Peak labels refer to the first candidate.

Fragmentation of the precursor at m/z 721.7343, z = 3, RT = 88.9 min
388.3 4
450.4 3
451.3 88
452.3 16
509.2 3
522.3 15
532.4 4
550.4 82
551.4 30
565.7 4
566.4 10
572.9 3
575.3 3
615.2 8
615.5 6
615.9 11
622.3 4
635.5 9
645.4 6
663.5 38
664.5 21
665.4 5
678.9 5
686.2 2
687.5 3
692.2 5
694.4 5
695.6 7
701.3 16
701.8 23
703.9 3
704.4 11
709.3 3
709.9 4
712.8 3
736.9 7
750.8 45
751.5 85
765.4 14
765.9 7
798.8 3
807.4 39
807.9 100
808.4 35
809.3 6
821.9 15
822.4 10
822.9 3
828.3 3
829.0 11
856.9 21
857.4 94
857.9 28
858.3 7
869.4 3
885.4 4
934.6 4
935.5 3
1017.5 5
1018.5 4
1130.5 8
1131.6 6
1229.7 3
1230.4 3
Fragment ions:
857.4	b13++
451.3	y1
550.4	y2
750.8	b11++
807.4	b12++
663.5	y3
551.4	y2 iso1
701.8	b10++
664.5	y3 iso1
452.3	y1 iso1
1130.5	b7
1131.6	b7 iso1
1017.5	b6
1018.5	b6 iso1
532.4	y2-H2O
885.4	b5-NH3
934.6	y6
935.5	y6 iso1
1229.7	b8
Suggested sequence: [TMTpro]-YFN[Deamidated]DGDIVDGVIVK[TMTpro] - 0.90
PTMs: a TMTpro tag on the N-terminus, deamidation on N3 and a TMTpro tag on K14
Formula: C87[13C]14H157N17[15N]4O30
Theoretical neutral mass: 2162.1756 Da
Explained intensity: 50%
Residues the ladder does not order: Y1-D6, D9-G10

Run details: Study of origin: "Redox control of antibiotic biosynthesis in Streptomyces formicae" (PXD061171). The sample analysed here came from Streptomyces formicae. Recorded for this sample: material: whole-cell biomass; medium: SFM agar; time: 5 days growth. Protein cleavage by trypsin. MS/MS on Orbitrap Eclipse, fragmentation by CID. Fragments were measured at unit resolution, so match them within 0.5 m/z.